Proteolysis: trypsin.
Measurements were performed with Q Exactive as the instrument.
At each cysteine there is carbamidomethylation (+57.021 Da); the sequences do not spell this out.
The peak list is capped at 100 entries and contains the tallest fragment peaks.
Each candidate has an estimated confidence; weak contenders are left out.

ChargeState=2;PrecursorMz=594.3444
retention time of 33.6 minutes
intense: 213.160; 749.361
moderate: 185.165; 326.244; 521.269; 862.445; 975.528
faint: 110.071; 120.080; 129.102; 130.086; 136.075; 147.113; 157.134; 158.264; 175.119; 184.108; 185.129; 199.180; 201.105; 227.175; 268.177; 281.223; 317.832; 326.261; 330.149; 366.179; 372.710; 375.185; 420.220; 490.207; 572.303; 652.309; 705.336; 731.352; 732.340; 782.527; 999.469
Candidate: VLLIPMTTGSR (near certain, 99%)
PTMs: none; Calculated monoisotopic mass: 1186.6744 Da; Precursor mass error: -0.1 ppm; Explained intensity: 86%; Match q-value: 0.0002; Precursor neutral mass: 1186.674 Da; Order not fixed by the main ion series: V1-L2, T8-S10
Annotation: y1 = 175.119; a2 = 185.165; internal LL-CO = 199.180; b2 = 213.160; internal LL = 227.175; b3 = 326.244; internal PMT = 330.149; y7-H2O 2+ = 366.179; y7 2+ = 375.185; y4 = 420.220; y5 = 521.269; y6 = 652.309; y7-H2O = 731.352; y7-NH3 = 732.340; y7 = 749.361; y8 = 862.445; y9 = 975.528